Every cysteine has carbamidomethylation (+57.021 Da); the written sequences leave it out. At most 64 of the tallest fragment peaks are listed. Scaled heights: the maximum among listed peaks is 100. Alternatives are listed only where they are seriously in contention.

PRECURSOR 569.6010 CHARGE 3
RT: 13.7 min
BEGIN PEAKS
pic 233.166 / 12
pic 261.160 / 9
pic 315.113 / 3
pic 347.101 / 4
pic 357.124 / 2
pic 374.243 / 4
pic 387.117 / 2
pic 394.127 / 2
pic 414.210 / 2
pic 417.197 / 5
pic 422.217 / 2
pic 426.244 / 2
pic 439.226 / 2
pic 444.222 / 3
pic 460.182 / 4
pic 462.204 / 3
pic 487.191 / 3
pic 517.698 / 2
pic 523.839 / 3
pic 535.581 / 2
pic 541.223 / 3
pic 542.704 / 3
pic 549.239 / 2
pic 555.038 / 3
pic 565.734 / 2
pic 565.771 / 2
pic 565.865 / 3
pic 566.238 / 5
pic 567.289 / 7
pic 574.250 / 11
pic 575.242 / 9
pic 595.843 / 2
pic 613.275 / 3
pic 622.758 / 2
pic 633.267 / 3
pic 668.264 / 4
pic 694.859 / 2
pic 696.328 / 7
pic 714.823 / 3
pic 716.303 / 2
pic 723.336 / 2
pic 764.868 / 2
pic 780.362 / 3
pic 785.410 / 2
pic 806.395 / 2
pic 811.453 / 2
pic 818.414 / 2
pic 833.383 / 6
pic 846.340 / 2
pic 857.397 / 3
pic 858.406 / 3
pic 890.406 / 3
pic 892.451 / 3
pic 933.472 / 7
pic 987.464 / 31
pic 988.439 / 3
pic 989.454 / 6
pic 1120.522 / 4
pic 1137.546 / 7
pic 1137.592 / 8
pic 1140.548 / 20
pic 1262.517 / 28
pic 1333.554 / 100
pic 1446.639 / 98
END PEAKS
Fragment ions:
439.226,y3 +YTR
567.289,y4 +Q
696.328,y5 +E
833.383,y6 +H
417.197,y6^2
890.406,y7 +G
987.464,y8 +P
574.250,y9^2 +C
1262.517,y10 +D
1333.554,y11 +A
1446.639,y12 +I
780.362,y13^2 +I
261.160,b2 +FI
374.243,b3 +I
565.734,y9-NH3^2
622.758,y10-H2O^2
714.823,y12-H2O^2
233.166,a2
315.113,internal CPG
347.101,internal ADC
460.182,internal IADC
549.239,internal PGHEQ
Candidates:
1) FIIADCPGHEQYTR, 99%
PTMs: only the fixed ones | Mass error: -4.1 ppm | Explained intensity: 70% | Backbone bonds with an ion: 11 of 13 | Source protein: Sulfate adenylyltransferase subunit 1 (cysN, B2URN7) | Taxon: Akkermansia muciniphila | Measured neutral mass: 1705.781 Da | Order not shown by the fragments: Y12-R14

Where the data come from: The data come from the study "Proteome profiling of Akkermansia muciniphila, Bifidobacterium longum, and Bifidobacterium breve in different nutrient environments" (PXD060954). This sample is of Akkermansia muciniphila ATCC BAA-835 origin. Sample details: strain: ATCC BAA-835; treatment: monoculture; medium: BHI base medium; material: cell pellet; time: 24 h. Digestion: trypsin. Mass spectrometer used: timsTOF Pro.